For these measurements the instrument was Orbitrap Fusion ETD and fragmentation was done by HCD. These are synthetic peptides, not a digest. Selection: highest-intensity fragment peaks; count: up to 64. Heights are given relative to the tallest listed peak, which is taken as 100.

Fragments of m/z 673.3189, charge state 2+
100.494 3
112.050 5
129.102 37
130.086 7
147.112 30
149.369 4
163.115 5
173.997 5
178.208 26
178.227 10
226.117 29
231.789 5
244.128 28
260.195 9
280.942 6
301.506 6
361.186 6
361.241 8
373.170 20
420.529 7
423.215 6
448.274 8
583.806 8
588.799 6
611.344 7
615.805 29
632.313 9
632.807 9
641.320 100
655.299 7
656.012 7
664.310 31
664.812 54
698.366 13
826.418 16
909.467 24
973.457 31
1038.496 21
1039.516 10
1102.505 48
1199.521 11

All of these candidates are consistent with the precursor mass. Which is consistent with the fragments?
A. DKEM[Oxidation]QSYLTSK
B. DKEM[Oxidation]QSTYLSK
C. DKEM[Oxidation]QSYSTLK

C, DKEM[Oxidation]QSYSTLK. Number of matched b and y ions: 11 for A, 10 for B and 13 for C.

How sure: confident, 99%
Peak annotations: 147.112 -> y1, 260.195 -> y2, 361.241 -> y3, 448.274 -> y4, 611.344 -> y5, 698.366 -> y6, 826.418 -> y7, 973.457 -> y8, 1102.505 -> y9, 615.805 -> y10^2, 244.128 -> b2, 373.170 -> b3, 1199.521 -> b10, 129.102 -> y1-H2O, 130.086 -> y1-NH3, 909.467 -> y8-CH4SO, 583.806 -> y10-CH4SO^2, 226.117 -> b2-H2O, 641.320 -> p-CH4SO^2, 664.310 -> p-H2O^2, 664.812 -> p-NH3^2